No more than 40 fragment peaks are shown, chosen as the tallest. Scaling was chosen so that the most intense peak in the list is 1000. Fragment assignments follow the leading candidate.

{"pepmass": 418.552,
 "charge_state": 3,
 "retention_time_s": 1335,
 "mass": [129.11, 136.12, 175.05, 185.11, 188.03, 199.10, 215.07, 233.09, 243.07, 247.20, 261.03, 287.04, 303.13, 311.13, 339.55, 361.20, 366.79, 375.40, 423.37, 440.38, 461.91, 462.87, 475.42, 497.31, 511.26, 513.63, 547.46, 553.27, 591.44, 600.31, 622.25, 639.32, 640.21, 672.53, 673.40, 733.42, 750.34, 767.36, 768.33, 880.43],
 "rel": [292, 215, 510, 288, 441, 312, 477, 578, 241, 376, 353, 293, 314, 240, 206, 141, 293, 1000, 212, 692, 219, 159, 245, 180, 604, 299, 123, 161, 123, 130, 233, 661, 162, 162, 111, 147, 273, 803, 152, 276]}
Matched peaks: 175.05 (y1 +R), 303.13 (y2 +Q), 511.26 (y4 +AH), 639.32 (y5 +Q), 767.36 (y6 +Q), 880.43 (y7 +L), 497.31 (y8(2+) +L), 261.03 (b2 +ME), 622.25 (y5-NH3), 750.34 (y6-NH3), 243.07 (b2-H2O), 233.09 (a2), 440.38 (y3 or y7(2+)), 640.21 (y5+i), 768.33 (y6+i)
Possible peptides:
1) MELLQQAHQR: 99%
Modifications: none
Chemical formula: C52H88N18O16S
Monoisotopic mass: 1252.6346 Da
Protein's organism: Mus musculus
Measured neutral mass: 1252.634 Da
Order not fixed by the main ion series: M1-E2, A7-H8

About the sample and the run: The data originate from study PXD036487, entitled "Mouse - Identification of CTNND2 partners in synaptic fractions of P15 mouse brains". Sample species: Mus musculus. Sample conditions: strain: Swiss; material: brain synaptic membrane fraction; time: postnatal day 15. Digestion was done with trypsin. For these measurements the instrument was Orbitrap Fusion and fragmentation was done by HCD. Expect fragment mass errors of up to 0.5 m/z.